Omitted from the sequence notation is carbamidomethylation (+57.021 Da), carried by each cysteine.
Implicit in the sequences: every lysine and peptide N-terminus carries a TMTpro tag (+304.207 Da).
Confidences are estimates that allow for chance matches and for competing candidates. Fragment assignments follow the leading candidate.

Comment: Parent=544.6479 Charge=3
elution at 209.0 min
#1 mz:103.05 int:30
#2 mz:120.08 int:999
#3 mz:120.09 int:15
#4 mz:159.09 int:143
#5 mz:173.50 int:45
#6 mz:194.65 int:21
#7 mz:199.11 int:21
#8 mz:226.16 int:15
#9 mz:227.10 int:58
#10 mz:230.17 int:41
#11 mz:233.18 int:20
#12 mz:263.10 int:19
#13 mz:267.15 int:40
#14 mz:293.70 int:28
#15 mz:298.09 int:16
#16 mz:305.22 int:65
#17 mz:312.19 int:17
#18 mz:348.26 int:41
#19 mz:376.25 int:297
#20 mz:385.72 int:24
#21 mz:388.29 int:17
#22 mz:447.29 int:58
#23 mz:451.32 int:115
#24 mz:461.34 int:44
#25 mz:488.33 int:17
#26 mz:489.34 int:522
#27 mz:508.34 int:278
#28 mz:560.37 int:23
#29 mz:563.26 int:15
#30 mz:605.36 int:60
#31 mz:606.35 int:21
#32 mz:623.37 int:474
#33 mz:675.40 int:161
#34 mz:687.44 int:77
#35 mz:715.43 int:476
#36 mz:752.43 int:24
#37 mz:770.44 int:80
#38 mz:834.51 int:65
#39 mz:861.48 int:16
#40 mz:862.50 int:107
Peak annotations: 451.32 [y1], 226.16 [y1^2], 508.34 [y2], 623.37 [y3], 312.19 [y3^2], 770.44 [y4], 385.72 [y4^2], 376.25 [b1], 489.34 [b2], 715.43 [b4], 862.50 [b5], 605.36 [y3-H2O], 606.35 [y3-NH3], 752.43 [y4-H2O], 348.26 [a1], 461.34 [a2], 687.44 [a4], 834.51 [a5], 199.11 [internal PE-CO], 227.10 [internal PE], 263.10 [internal FN(deam)], 120.08 [Imm-F], 305.22 [intact tag]
Matches:
1. ALPEFFN(deam)GK | very high, 99%
Formula: C65[13C]14H120N12[15N]4O20
Matched intensity: 85%
Bonds covered: 7 of 8
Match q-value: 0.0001
Measured neutral mass: 1630.922 Da

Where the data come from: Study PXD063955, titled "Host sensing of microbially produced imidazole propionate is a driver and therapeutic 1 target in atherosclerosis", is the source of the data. Origin (species): Mus musculus. Digestion was done with trypsin. Mass spectrometer Orbitrap Fusion, fragmentation HCD.